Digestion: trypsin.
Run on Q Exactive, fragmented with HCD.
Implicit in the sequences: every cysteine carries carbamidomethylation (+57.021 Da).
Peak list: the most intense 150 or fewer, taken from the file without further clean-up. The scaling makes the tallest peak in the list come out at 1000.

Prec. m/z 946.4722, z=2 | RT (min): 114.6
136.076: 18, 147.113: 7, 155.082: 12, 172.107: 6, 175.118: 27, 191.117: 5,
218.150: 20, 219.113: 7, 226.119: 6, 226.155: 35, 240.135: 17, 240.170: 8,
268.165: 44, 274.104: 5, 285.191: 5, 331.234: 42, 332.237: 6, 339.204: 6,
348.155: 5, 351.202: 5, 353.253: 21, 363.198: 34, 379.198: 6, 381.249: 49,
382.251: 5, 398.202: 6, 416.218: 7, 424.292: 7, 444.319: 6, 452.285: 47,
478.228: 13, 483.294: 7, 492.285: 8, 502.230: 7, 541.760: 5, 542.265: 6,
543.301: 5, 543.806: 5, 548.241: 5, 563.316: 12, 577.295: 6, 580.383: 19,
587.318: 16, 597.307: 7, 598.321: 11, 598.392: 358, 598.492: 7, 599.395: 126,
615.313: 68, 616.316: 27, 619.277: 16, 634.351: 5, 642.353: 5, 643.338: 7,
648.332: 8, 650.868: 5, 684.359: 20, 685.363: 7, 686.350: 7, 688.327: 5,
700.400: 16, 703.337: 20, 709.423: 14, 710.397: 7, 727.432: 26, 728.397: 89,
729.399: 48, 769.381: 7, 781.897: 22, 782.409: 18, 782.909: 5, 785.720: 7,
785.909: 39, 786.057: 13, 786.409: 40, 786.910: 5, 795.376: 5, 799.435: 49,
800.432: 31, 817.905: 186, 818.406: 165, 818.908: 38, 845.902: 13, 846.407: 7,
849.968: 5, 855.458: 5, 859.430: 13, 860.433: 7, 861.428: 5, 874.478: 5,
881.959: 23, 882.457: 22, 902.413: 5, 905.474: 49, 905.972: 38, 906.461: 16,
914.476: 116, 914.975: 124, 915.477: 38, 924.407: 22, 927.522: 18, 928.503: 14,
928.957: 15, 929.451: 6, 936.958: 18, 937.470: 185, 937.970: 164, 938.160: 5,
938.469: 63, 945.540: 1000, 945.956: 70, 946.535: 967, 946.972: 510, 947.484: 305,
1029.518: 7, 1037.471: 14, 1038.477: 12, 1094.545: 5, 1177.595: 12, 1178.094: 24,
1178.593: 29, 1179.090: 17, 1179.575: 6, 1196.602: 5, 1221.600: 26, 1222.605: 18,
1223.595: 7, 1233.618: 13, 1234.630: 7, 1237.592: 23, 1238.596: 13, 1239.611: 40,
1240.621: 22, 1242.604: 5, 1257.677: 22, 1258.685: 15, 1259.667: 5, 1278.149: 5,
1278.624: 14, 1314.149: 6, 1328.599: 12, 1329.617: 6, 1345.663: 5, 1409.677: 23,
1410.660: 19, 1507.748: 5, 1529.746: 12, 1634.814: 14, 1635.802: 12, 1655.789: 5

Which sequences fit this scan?
EKPKGDSLLEM[Oxidation]AVDTSR
Match confidence: confident, 99%

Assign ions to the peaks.
175.118 y1 +R | 363.198 y3 +TS | 478.228 y4 +D | 577.295 y5 +V | 648.332 y6 +A | 795.376 y7 +M[Oxidation] | 924.407 y8 +E | 1237.592 y11 +SLL | 1409.677 y13 +GD | 769.381 y14^2+ +K | 1634.814 y15 +P | 817.905 y15^2+ | 881.959 y16^2+ +K | 483.294 b4 | 855.458 b8 | 1529.746 b14 | 859.430 b16^2+ +TS | 1345.663 y13-CH4SO | 785.909 y15-CH4SO^2+ | 240.135 b2-H2O | 914.476 parent-CH4SO^2+ | 937.470 parent-H2O^2+ | 398.202 PKGD internal | 598.321 PKGDSL internal | 786.409 y15-CH4SO^2+ isotope | 786.910 y15-CH4SO^2+ 2nd isotope | 818.406 y15^2+ isotope | 818.908 y15^2+ 2nd isotope | 882.457 y16^2+ isotope | 914.975 parent-CH4SO^2+ isotope | 915.477 parent-CH4SO^2+ 2nd isotope | 937.970 parent-H2O^2+ isotope | 938.469 parent-H2O^2+ 2nd isotope | 1238.596 y11 isotope

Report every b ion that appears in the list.
b4, b8, b14 and b16.

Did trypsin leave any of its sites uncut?
1, located after K4.

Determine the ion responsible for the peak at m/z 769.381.
mz=769.381; ion=y14^2+; description=the last 14 residues (KGDSLLEMAVDTSR), charge 2+